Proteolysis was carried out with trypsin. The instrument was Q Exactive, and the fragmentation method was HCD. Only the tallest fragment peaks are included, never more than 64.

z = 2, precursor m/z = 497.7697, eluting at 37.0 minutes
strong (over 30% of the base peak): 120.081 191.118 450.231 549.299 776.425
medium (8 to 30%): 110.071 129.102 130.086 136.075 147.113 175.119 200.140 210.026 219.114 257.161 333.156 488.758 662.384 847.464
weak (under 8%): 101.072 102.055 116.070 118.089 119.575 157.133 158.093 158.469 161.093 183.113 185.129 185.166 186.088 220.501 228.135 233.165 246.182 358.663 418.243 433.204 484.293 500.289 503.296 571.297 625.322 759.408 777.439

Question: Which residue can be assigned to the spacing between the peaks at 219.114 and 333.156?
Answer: Spacing 114.042 -> asparagine (N), residue mass 114.043.

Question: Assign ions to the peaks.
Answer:
175.12: y1+
450.23: y4+
549.30: y5+
662.38: y6+
776.43: y7+
847.46: y8+
219.11: b2+
333.16: b3+
158.09: y1-NH3+
433.20: y4-NH3+
191.12: a2+
186.09: internal AN
200.14: internal NI-CO
228.14: internal NI
120.08: F immonium

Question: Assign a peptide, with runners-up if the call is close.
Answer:
1. FANIVSSTR | 99%

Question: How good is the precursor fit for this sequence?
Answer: Against the calculated m/z of 497.7694, the error is +0.5 ppm.

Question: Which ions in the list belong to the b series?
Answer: b2 and b3.